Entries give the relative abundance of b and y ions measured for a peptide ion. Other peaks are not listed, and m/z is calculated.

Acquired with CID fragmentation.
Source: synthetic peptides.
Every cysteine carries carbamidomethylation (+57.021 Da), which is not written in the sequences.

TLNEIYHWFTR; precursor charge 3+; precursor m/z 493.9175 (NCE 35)
175.119 1 y1
212.121 1 y3++
215.139 60 b2
276.167 1 y2
305.161 1 y4++
329.182 4 b3
373.690 8 y5++
423.235 4 y3
436.219 3 b7++
455.222 26 y6++
458.225 6 b4
511.764 29 y7++
529.259 1 b8++
571.309 3 b5
576.285 47 y8++
602.793 1 b9++
609.314 9 y4
633.307 999 y9++
653.317 1 b10++
689.849 31 y10++
734.372 1 b6
746.373 3 y5
871.431 1 b7
909.437 6 y6
1022.521 2 y7

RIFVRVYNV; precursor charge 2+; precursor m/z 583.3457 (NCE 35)
232.129 95 y2
270.192 33 b2
325.685 15 y5++
336.719 474 b5++
375.219 20 y6++
386.253 86 b6++
395.193 97 y3
417.261 101 b3
448.753 36 y7++
467.785 427 b7++
494.261 99 y4
505.295 67 y8++
516.329 999 b4
650.362 59 y5
672.430 55 b5
749.430 88 y6
896.499 471 y7
934.562 17 b7
1009.583 716 y8
1048.605 30 b8

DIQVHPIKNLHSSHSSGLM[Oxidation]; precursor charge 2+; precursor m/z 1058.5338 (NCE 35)
336.159 4 y3
357.177 80 b3
423.191 25 y4
456.245 91 b4
510.223 34 y5
523.293 6 b9++
536.248 4 y10++
579.835 4 b10++
593.269 277 y11++
593.304 277 b5
647.282 62 y6
648.365 26 b11++
657.317 11 y12++
690.357 31 b6
734.314 53 y7
735.397 33 b13++
762.385 76 y14++
803.441 205 b7
803.926 205 b14++
821.346 242 y8
830.915 264 y15++
847.442 181 b15++
880.449 93 y16++
890.958 158 b16++
919.469 143 b17++
931.536 111 b8
944.478 142 y17++
958.405 169 y9
976.011 999 b18++
1001.020 514 y18++
1045.579 16 b9
1071.489 31 y10
1158.663 137 b10
1185.532 107 y11
1295.722 267 b11
1313.627 98 y12
1382.754 85 b12
1426.711 26 y13
1469.786 85 b13
1523.763 481 y14
1606.845 47 b14
1660.822 47 y15
1693.877 10 b15
1759.891 7 y16
1780.909 1 b16
1837.930 1 b17